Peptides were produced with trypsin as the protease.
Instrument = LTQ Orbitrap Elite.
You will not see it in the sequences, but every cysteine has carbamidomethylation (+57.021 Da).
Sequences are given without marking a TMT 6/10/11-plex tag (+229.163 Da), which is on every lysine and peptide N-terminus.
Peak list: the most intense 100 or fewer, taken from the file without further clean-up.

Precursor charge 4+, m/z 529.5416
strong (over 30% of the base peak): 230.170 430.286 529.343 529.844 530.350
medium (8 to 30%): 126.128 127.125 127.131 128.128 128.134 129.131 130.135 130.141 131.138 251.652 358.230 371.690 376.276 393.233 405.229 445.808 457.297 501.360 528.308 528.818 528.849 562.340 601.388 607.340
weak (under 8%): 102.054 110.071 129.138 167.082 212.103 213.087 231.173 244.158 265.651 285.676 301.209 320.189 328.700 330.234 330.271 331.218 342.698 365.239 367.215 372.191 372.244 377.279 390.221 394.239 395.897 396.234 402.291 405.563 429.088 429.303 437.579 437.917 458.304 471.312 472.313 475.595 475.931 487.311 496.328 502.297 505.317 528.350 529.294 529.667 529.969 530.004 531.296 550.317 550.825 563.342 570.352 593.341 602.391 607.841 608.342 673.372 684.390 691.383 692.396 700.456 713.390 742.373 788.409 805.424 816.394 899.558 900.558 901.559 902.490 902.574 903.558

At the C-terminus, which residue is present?
That is lysine (K).

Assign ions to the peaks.
y1 (376.276), y2 (505.317), y3 (562.340), y4 (691.383), y5 (805.424), b1 (393.233), b2++ (265.651), b4 (742.373), b4++ (371.690), b5++ (550.317), b5+++ (367.215), b6++ (607.340), b6+++ (405.229), b7+++ (437.579), b8+++ (475.595), y2-H2O (487.311), y2-H2O++ (244.158), y4-H2O (673.372), a1 (365.239), a2 (502.297), int PDKN (684.390), imm E (102.054), imm H (110.071), cleaved tag (230.170), tag reporter (126.128), tag reporter (127.125), tag reporter (127.131), tag reporter (128.128), tag reporter (128.134), tag reporter (129.131), tag reporter (129.138), tag reporter (130.135), tag reporter (130.141), tag reporter (131.138), cleaved tag isotope (231.173), b4++ isotope (372.191), y1 isotope (377.279), b1 isotope (394.239), b6+++ isotope (405.563), b7+++ isotope (437.917), b8+++ isotope (475.931), y3 isotope (563.342), b6++ isotope (607.841), b6++ 2nd isotope (608.342)

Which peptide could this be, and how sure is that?
YHPDKNPNEGEK [0.99]